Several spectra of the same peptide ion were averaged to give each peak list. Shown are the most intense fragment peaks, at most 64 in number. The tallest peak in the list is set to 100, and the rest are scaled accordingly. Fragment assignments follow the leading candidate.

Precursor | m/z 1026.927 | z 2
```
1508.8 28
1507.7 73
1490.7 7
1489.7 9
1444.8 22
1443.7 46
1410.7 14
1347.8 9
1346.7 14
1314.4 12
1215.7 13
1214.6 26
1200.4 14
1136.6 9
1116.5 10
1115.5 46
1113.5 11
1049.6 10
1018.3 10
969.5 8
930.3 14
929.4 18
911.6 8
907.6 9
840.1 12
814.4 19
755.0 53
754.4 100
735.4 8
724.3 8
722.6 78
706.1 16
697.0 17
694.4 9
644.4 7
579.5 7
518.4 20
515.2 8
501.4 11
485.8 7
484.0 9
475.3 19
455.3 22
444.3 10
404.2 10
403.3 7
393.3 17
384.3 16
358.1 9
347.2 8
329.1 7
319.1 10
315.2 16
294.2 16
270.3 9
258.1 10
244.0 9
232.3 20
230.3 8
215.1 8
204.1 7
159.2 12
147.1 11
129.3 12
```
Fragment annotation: {"y1+": 147.1, "y2+": 294.2, "y3+": 393.3, "y5+": 579.5, "y6+": 694.4, "y8+": 969.5, "y10+": 1113.5, "y11+": 1200.4, "y13+": 1410.7, "y13++": 706.1, "y14+": 1507.7, "y14++": 754.4, "y17++": 911.6, "b2+": 232.3, "b4+": 475.3, "y1-H2O+": 129.3, "y14-H2O+": 1489.7, "b7-H2O+": 722.6, "a2+": 204.1, "a5+": 518.4, "prec-H2O++": 1018.3, "Imm-W": 159.2, "y14+ 13C": 1508.8}
Proposed sequence: AC[+57.0215]WGAPPLSGSC[+57.0215]DDADVM[+15.9949]K 0.99
Mods: carbamidomethylation on C2, carbamidomethylation on C12 and oxidation on M18; Formula: C84H129N23O31S3; Cleavages seen: 12 of 18; Residues the ladder does not order: A1-C2, W3-G4, P7-L8, G10-S11, C12-D13, A15-D16

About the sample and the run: The material is from Zea mays. Fragmentation mode: HCD. Low-resolution MS/MS; allow 0.5 m/z on fragment masses.